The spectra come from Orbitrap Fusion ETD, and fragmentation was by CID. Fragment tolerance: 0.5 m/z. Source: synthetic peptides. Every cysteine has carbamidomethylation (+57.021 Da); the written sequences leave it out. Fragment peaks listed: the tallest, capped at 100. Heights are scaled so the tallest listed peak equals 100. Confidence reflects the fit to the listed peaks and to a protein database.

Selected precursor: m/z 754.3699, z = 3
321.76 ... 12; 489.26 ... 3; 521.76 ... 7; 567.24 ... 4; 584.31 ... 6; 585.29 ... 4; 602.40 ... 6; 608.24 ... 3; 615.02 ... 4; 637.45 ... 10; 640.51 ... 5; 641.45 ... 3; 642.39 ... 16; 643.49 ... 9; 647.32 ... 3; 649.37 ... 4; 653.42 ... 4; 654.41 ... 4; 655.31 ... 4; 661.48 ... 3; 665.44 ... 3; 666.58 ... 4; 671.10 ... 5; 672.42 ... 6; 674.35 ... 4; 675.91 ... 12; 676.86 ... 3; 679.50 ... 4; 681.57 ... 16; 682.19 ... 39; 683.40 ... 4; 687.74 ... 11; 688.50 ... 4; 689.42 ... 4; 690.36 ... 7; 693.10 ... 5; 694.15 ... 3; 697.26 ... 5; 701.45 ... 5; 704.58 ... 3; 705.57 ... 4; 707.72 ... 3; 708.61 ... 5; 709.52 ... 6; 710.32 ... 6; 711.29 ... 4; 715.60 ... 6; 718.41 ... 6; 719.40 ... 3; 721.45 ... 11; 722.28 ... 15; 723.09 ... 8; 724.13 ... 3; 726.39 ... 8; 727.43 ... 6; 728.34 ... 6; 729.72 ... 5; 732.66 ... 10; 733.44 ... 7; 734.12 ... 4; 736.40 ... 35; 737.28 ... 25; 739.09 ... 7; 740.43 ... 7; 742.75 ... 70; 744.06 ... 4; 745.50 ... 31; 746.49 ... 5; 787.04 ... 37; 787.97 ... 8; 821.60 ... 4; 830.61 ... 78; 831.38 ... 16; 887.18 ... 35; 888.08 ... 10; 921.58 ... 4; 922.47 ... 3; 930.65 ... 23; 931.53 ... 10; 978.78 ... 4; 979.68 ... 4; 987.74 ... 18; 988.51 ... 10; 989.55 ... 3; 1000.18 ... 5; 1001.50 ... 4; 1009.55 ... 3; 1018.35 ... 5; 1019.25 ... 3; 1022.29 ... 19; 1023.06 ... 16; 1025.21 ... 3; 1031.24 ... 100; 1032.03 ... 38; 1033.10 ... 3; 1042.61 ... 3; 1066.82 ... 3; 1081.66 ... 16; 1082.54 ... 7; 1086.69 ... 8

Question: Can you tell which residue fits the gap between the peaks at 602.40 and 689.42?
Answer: The gap is 87.02, which matches serine (S), residue mass 87.03.

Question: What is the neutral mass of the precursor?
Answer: 2260.088 Da; that is (m/z − 1.00728) times 3.

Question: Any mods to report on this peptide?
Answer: No modification to report.

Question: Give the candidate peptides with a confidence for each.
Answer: VTSNSLSGTQEDGLDDPRLEK - 99%

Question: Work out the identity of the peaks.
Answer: 1031.24 y19++ | 830.61 y15++ | 787.04 y14++ | 887.18 y16++ | 930.65 y17++ | 987.74 y18++ | 1081.66 y20++ | 642.39 y5 | 321.76 y5++ | 721.45 y20+++ | 687.74 y19+++ | 643.49 y5 M+1 | 602.40 b6 | 689.42 b7 | 489.26 b5 | 1042.61 y9

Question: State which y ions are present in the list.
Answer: y5, y9, y14, y15, y16, y17, y18, y19 and y20.